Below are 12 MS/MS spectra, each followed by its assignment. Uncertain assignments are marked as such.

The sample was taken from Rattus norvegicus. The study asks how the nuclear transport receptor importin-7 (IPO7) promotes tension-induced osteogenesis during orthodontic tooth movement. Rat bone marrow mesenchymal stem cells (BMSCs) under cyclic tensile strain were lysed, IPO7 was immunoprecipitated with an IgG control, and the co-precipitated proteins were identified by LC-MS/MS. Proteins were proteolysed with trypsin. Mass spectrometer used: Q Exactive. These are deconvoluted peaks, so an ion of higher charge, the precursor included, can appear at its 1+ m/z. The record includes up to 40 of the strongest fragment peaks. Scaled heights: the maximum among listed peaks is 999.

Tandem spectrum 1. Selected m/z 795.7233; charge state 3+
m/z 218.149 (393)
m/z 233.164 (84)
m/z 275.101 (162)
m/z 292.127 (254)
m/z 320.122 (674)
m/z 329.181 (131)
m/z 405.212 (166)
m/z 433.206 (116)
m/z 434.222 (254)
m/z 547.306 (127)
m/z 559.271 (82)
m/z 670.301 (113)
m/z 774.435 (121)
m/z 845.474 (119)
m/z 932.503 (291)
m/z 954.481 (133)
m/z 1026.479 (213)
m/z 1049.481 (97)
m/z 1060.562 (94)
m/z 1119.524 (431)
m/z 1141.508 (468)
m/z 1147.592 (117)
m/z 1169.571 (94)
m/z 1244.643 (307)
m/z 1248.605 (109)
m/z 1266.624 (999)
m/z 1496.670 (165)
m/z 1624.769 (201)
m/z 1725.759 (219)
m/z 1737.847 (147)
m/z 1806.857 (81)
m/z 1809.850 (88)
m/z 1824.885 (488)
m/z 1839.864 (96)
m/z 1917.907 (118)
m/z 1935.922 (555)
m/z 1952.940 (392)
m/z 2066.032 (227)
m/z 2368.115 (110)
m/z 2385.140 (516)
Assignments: no assignments
ID: unidentified
Neutral mass: 2384.148 Da

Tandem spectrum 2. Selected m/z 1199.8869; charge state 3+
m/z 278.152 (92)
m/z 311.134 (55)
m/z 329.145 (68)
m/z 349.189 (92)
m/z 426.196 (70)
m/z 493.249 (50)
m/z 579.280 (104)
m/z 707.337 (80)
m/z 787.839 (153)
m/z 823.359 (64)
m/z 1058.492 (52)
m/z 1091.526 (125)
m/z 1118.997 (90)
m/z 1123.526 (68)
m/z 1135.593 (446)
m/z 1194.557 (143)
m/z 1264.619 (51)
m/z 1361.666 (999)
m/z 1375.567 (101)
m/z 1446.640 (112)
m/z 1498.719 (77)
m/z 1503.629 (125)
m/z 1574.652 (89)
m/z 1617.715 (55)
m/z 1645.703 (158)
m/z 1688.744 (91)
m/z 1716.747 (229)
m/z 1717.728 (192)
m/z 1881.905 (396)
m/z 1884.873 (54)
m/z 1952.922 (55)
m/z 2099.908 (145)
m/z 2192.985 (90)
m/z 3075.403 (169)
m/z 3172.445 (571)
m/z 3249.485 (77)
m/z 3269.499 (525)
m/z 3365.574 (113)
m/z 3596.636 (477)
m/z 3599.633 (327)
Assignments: y14 = 1361.666 | y35 = 3172.445 | y36 = 3269.499 | y19 = 1881.905 | b21 = 1716.747 | y34 = 3075.403 | b20 = 1645.703 | b25 = 2099.908 | b18 = 1503.629 | y5 = 579.280 | b16 = 1375.567 | y3 = 349.189 | y2 = 278.152 | a21 = 1688.744 | b26^2 = 1118.997 | b19 = 1574.652 | b8 = 707.337 | y15 = 1498.719 | b37 = 3249.485 | b5 = 426.196 | b4 = 329.145 | a20 = 1617.715 | b4-H2O = 311.134 | y20 = 1952.922 | y13 = 1264.619
ID: SSGPPPPSGSSGSEAAAGAAAPASQHPATGTGAVQTEAMK + a sodium ion in place of a proton (+21.982 Da) (site open) (weak)
Neutral mass: 3596.639 Da

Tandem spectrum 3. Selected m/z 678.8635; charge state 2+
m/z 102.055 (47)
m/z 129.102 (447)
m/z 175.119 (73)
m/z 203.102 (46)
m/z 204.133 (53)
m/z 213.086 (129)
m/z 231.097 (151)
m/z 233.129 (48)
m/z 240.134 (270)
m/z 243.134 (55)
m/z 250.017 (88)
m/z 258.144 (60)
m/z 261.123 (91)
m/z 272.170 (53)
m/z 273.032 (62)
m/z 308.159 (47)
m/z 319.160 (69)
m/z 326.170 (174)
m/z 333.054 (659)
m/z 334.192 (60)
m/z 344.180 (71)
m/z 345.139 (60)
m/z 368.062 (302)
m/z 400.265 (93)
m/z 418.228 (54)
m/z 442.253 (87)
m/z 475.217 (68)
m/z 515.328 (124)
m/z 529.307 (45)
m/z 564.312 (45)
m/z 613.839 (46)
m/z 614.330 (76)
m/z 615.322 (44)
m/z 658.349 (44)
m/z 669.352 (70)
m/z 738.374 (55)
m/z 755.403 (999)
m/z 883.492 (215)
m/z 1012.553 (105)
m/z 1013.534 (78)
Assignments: y6 = 755.403 | internal EK-H2O = 240.134 | y7 = 883.492 | b3-H2O = 326.170 | b2 = 231.097 | b2-H2O = 213.086 | y3 = 400.265 | y7^2 = 442.253 | y1 = 175.119 | b3 = 344.180 | precursor-H2O^2 = 669.352 | internal EK = 258.144 | internal IE = 243.134 | y6-NH3 = 738.374 | y2 = 272.170 | a1 = 102.055 | y10^2 = 613.839 | a2 = 203.102 | y4 = 529.307 | y5 = 658.349
ID: ETIEKPEEKPR isolated at M+1 (very strong)
Neutral mass: 1355.712 Da (M+1 peak)

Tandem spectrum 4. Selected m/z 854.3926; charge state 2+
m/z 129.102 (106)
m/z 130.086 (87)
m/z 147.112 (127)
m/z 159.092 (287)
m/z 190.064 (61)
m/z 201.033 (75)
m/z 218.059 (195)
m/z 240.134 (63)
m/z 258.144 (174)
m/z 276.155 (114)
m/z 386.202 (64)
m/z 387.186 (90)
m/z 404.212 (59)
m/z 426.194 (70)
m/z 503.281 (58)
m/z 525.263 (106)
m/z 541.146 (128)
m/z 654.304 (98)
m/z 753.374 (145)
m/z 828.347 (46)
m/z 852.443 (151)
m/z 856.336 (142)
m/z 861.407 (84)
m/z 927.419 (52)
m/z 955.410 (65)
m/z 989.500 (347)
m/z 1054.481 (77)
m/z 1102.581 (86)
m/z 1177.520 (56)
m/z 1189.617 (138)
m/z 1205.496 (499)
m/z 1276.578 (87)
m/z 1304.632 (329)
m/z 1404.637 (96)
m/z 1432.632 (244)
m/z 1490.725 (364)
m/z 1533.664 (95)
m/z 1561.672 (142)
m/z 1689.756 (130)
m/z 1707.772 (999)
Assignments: precursor = 1707.772 | b10 = 1205.496 | y12 = 1490.725 | y8 = 989.500 | y11 = 1304.632 | imm(W) = 159.092 | b12 = 1432.632 | b2 = 218.059 | y2-H2O = 258.144 | y7 = 852.443 | y6 = 753.374 | b13 = 1561.672 | b7 = 856.336 | y10 = 1189.617 | y1 = 147.112 | y2 = 276.155 | y1-H2O = 129.102 | y5 = 654.304 | a12 = 1404.637 | a13 = 1533.664 | y3-NH3 = 387.186 | y1-NH3 = 130.086 | y9 = 1102.581 | b9 = 1054.481 | b8 = 955.410 | y3-H2O = 386.202 | a2 = 190.064 | y3 = 404.212 | y4 = 503.281 | a8 = 927.419 | a7 = 828.347
ID: GC[Carbamidomethyl]WDSIHVVEVQEK, carrying a sodium ion in place of a proton (+21.982 Da) at an undetermined site (strong)
Protein match: F-actin-capping protein subunit beta (Capzb, Q5XI32) | Neutral mass: 1706.771 Da

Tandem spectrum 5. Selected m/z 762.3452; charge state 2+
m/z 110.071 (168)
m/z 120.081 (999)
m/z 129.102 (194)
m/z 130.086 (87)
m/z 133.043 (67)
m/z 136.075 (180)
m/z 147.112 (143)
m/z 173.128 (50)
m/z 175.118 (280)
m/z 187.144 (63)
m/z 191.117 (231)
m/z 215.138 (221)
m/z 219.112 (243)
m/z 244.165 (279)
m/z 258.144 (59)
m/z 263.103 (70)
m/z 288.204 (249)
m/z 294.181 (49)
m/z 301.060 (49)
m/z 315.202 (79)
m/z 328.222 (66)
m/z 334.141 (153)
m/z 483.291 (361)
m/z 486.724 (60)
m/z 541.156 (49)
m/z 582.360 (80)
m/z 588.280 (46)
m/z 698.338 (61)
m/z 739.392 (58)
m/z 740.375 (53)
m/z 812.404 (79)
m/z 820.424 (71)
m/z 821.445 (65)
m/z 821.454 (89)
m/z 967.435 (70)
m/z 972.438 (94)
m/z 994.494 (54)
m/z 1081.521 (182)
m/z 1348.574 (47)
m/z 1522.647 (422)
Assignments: imm(F) = 120.081 | y5 = 483.291 | y2 = 244.165 | b2 = 219.112 | a2 = 191.117 | y1-H2O = 129.102 | internal AFD = 334.141 | y1 = 147.112 | y9 = 972.438 | y1-NH3 = 130.086 | y6 = 582.360 | y3 = 315.202 | internal FD = 263.103 | imm(C(cam)) = 133.043 | y9^2 = 486.724
ID: FAFDAC[Carbamidomethyl]N[Deamidated]DVPAAPK (strong)
Neutral mass: 1522.676 Da

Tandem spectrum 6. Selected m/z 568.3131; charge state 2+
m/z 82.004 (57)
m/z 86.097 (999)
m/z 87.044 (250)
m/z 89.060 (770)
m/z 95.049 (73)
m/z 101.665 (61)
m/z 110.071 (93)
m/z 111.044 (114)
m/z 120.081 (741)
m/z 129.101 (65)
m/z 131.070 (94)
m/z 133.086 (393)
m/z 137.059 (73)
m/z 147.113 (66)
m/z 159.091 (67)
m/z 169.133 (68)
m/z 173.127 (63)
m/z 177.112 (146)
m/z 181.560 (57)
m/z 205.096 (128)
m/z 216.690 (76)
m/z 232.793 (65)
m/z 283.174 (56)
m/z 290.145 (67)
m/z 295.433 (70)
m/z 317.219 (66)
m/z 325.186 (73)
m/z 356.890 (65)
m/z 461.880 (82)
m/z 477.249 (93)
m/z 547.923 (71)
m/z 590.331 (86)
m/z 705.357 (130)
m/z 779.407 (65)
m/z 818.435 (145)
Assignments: imm(L/I) = 86.097 | imm(F) = 120.081 | y7 = 818.435 | y6 = 705.357 | b2 = 205.096 | y4 = 477.249 | y5 = 590.331 | y1 = 147.113 | y3 = 317.219 | y1-H2O = 129.101
ID: FGLLDIC[Carbamidomethyl]GLK (very strong)
Neutral mass: 1134.612 Da | Termini: one end was not made by the enzyme

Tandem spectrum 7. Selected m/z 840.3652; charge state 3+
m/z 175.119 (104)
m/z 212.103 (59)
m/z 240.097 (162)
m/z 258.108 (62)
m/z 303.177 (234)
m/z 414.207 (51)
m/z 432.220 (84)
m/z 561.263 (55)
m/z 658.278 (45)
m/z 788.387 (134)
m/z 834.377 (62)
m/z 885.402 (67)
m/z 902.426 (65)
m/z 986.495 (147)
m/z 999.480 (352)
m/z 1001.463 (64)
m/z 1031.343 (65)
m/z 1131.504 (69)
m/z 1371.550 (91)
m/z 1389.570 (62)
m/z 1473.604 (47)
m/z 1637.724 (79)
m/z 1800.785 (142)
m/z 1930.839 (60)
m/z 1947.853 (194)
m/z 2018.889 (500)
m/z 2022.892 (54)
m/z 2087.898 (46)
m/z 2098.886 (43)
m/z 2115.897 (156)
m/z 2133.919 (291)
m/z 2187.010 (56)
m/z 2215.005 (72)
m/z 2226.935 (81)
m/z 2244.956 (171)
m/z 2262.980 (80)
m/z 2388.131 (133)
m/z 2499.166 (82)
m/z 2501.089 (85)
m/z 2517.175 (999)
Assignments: y8 = 999.480 | y2 = 303.177 | y6 = 788.387 | y1 = 175.119 | b11-H2O = 1371.550 | y3 = 432.220 | y7-NH3 = 885.402 | b8-H2O = 1031.343 | y7 = 902.426 | b11 = 1389.570 | y4 = 561.263 | y3-H2O = 414.207 | y5-NH3 = 658.278
ID: DQQS[Phospho]AFYEILNMPNLNEEQR (moderate); or DQQSAFY[Phospho]EILNMPNLNEEQR (very weak)
The site of the modification is ambiguous.
Neutral mass: 2518.074 Da

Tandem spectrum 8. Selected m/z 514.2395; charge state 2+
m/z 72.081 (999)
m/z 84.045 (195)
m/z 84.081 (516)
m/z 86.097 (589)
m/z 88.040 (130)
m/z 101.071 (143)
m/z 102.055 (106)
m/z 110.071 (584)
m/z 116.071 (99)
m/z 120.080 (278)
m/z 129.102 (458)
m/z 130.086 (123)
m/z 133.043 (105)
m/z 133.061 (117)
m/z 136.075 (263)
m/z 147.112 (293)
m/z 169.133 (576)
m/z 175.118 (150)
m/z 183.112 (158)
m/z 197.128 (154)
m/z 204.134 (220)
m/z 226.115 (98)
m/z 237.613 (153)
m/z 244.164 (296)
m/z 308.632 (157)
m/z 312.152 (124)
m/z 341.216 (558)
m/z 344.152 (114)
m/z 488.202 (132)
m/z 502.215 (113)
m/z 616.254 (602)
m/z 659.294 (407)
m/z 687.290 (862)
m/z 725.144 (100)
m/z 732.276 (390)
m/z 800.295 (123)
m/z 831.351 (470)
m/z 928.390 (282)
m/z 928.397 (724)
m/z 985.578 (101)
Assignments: imm(V) = 72.081 | y8 = 928.397 | a2 = 169.133 | imm(K-NH3) = 84.081 | y7 = 831.351 | y1-H2O = 129.102 | y6 = 732.276 | y1 = 147.112 | imm(F) = 120.080 | y2 = 204.134 | imm(E-H2O) = 84.045 | b2 = 197.128 | imm(D) = 88.040 | internal PVD = 312.152 | y1-NH3 = 130.086 | imm(E) = 102.055
ID: VPVDEFDGK plus a sodium ion in place of a proton (+21.982 Da), site not determined (strong)
Protein match: ATP-dependent RNA helicase DDX1 (Ddx1, Q641Y8) | Neutral mass: 1026.464 Da

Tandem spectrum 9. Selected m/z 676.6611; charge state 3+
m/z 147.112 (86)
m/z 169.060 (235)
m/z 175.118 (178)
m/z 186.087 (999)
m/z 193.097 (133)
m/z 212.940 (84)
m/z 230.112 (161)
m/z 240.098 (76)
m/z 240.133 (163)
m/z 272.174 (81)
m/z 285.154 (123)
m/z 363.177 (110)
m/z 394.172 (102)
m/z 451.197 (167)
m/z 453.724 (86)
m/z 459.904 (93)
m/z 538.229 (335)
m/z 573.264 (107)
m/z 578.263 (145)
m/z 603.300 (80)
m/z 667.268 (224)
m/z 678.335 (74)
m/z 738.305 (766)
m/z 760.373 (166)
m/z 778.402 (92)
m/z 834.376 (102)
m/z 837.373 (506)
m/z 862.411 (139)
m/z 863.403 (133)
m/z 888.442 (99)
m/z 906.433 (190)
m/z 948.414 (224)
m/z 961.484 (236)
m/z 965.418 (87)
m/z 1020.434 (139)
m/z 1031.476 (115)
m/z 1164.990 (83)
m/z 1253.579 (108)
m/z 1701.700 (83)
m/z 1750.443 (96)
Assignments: b2 = 186.087 | y7 = 738.305 | y8 = 837.373 | y5 = 538.229 | b10 = 961.484 | b2-NH3 = 169.060 | y9-NH3 = 948.414 | y6 = 667.268 | y4 = 451.197 | internal TQ = 230.112 | internal PGHASQ = 578.263 | b9 = 862.411 | y17-NH3^2 = 863.403 | b3 = 285.154 | internal PGHA = 363.177 | y3 = 394.172 | y9 = 965.418 | y1 = 147.112
ID: GQVPGHASQVTQVAESGC[Carbamidomethyl]SK isolated at M+1 (very strong)
Protein match: Leucine zipper protein 1 (Luzp1, Q9ESV1) | Neutral mass: 2026.961 Da (M+1 peak)

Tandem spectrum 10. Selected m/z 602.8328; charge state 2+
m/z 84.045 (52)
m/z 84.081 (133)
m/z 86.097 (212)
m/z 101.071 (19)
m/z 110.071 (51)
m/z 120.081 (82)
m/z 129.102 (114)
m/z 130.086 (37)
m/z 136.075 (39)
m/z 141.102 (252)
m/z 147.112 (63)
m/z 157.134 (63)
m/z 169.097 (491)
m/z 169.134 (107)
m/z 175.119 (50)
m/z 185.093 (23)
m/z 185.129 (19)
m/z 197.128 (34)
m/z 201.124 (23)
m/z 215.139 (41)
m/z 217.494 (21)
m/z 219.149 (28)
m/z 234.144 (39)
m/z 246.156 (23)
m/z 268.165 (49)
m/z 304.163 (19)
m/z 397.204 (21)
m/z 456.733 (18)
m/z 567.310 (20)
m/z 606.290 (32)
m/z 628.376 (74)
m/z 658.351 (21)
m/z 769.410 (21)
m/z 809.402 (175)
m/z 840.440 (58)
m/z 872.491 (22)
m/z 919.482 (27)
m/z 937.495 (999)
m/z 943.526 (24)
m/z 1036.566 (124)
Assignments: y9 = 937.495 | b2 = 169.097 | a2 = 141.102 | imm(L/I) = 86.097 | imm(K-NH3) = 84.081 | y10 = 1036.566 | y1-H2O = 129.102 | internal PV-CO = 169.134 | y1 = 147.112 | internal LA-CO = 157.134 | y8 = 840.440 | b3 = 268.165 | y2 = 234.144 | y1-NH3 = 130.086 | internal PV = 197.128 | y9-H2O = 919.482 | y7 = 769.410 | y11^2 = 567.310 | internal LA = 185.129
ID: APVPASELLASK, carrying a sodium ion in place of a proton (+21.982 Da) at an undetermined site (strong)
Neutral mass: 1203.651 Da

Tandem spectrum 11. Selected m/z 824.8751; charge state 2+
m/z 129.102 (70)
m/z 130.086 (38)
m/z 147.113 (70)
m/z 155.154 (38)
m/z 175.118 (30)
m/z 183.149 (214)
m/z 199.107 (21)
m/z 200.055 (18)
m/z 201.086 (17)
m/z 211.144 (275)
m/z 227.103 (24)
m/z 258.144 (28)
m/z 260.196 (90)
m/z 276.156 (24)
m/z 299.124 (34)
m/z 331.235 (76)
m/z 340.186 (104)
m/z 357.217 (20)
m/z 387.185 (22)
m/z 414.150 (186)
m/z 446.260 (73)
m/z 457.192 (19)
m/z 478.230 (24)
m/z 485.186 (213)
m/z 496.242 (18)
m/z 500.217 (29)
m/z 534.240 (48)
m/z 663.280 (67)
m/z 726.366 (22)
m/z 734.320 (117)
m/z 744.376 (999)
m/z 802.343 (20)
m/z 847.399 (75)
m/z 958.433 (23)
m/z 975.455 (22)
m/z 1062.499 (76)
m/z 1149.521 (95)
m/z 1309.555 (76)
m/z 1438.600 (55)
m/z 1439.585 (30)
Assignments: b2 = 211.144 | a2 = 183.149 | y6 = 734.320 | b3 = 340.186 | y10 = 1149.521 | y9 = 1062.499 | y11 = 1309.555 | y7 = 847.399 | y1-H2O = 129.102 | y1 = 147.113 | y5 = 663.280 | y12 = 1438.600 | y4 = 534.240 | y1-NH3 = 130.086 | b4 = 500.217 | y2-H2O = 258.144 | y2 = 276.156 | y8-NH3 = 958.433 | y3-H2O = 387.185 | y8 = 975.455 | b7 = 802.343 | internal AE = 201.086
ID: [Delta:H(2)C(2)]-IAEC[Carbamidomethyl]SSQLAEEEEK (strong)
Protein match: Myosin-10 (Myh10, Q9JLT0) | Neutral mass: 1647.736 Da

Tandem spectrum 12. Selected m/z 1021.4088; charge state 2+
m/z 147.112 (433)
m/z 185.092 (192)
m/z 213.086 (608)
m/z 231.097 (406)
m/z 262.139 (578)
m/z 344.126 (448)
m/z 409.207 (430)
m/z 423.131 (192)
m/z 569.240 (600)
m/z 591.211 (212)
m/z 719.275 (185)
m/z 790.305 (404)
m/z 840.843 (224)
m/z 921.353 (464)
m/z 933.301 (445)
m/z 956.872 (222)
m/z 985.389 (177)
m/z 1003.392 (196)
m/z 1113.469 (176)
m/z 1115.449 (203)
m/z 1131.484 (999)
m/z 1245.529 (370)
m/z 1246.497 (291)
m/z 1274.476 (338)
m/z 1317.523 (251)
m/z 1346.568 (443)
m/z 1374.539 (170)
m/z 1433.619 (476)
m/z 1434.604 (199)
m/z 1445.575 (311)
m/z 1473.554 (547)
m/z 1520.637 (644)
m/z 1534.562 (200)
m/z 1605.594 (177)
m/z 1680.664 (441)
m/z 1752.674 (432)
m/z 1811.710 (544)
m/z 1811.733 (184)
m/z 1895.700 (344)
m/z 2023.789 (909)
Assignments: no assignments
ID: not identified
Neutral mass: 2040.803 Da